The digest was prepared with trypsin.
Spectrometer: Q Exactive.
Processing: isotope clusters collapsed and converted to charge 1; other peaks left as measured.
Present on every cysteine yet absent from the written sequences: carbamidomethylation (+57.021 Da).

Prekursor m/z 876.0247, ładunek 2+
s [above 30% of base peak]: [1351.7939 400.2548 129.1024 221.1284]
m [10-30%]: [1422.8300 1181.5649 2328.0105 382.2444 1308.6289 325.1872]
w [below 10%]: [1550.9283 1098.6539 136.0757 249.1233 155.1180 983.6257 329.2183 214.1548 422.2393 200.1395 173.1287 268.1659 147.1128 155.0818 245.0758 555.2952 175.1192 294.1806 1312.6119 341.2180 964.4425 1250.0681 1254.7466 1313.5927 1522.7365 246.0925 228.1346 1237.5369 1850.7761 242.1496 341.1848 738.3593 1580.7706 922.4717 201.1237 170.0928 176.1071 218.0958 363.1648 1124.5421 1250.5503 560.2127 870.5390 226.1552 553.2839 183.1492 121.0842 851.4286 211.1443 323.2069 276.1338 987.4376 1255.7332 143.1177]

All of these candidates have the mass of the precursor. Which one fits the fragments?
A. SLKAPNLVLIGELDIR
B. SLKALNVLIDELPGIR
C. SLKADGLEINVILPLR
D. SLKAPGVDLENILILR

D, peptide SLKAPGVDLENILILR. The b and y ion matches total 8 for A, 7 for B, 7 for C and 11 for D.

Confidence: firm, 99%
Peaks accounted for: 1351.7939 [y12], 400.2548 [b4], 1422.8300 [y13], 382.2444 [b4-H2O], 325.1872 [int(APGV)], 1550.9283 [y14], 1098.6539 [y9], 983.6257 [y8], 329.2183 [b3], 200.1395 [int(KA)], 173.1287 [a2], 155.0818 [int(PG)], 175.1192 [y1], 341.2180 [int(NIL)], 1254.7466 [y11], 228.1346 [int(NI)], 201.1237 [b2], 870.5390 [y7]